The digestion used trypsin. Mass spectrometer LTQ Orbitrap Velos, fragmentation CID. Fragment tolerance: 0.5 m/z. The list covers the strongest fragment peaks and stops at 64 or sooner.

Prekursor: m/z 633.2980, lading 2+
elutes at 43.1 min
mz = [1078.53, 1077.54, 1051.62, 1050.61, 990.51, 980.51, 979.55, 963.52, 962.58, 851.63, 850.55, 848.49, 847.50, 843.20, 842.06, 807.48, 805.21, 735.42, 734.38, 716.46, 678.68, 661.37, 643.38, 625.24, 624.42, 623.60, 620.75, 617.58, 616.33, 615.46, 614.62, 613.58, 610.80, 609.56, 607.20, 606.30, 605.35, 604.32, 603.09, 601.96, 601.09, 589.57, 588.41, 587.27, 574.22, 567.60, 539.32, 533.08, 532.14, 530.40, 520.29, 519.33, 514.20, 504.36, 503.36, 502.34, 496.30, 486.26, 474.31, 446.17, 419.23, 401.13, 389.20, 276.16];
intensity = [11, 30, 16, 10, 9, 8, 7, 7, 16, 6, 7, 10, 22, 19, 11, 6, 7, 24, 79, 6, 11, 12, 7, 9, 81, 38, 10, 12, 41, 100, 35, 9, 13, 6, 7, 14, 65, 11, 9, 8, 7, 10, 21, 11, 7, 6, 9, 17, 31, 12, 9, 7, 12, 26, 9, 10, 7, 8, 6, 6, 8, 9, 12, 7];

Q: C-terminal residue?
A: R (arginine).

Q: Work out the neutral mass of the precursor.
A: (m/z − 1.00728) × 2 = 1264.581 Da.

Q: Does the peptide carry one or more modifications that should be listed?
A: No, there is none to report.

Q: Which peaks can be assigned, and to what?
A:
y_3+ +LTR: 389.20
y_4+ +D: 504.36
y_5+ +T: 605.35
y_6+ +E: 734.38
y_7+ +L: 847.50
y_8+ +D: 962.58
y_9+ +D: 1077.54
y_9++: 539.32
b_4+: 419.23
b_5+ +L: 532.14
b_6+ +E: 661.37
b_9+ +TDL: 990.51
y_4-H2O+: 486.26
y_5-H2O+: 587.27
y_5-NH3+: 588.41
y_6-H2O+: 716.46
b_4-H2O+: 401.13
b_5-H2O+: 514.20
b_6-H2O+: 643.38
precursor-H2O++: 624.42
y_5-NH3+ isotope: 589.57
y_5+ isotope: 606.30
y_6+ isotope: 735.42
y_7+ isotope: 848.49
y_8+ isotope: 963.52
y_9+ isotope: 1078.53

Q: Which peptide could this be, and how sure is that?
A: STDDLETDLTR
Match confidence: 99%

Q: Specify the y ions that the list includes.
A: y3, y4, y5, y6, y7, y8 and y9.

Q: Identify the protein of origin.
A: Phosphate transport system permease protein (C498_07160, A0A384KMH8), residues 2 to 12.

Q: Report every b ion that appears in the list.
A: b4, b5, b6 and b9.